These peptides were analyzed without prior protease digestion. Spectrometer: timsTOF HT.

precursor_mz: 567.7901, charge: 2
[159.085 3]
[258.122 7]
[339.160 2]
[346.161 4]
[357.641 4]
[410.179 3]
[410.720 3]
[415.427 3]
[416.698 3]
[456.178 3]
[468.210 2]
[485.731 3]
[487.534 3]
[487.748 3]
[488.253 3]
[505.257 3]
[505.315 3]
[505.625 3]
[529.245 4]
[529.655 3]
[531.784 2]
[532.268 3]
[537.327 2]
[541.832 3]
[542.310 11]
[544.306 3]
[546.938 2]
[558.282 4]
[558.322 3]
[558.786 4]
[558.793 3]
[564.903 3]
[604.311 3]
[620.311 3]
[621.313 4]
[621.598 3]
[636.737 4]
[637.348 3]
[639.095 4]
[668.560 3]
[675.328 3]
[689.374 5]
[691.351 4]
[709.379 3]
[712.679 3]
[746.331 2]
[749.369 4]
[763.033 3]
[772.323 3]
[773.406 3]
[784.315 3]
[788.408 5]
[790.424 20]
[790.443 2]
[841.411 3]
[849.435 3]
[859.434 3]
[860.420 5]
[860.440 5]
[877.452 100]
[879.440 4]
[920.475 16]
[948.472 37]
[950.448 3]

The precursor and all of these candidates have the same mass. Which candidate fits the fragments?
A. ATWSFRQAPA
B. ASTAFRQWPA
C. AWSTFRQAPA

Choose C, AWSTFRQAPA.

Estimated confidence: 0.99
What each peak is: 258.122 (b2+); 532.268 (y9++); 542.310 (y5+); 558.786 (p-H2O++); 689.374 (y6+); 749.369 (b6+); 773.406 (y7-NH3+); 790.424 (y7+); 859.434 (b7-H2O+); 860.420 (b7-NH3+); 877.452 (y8+); 920.475 (a8+); 948.472 (b8+)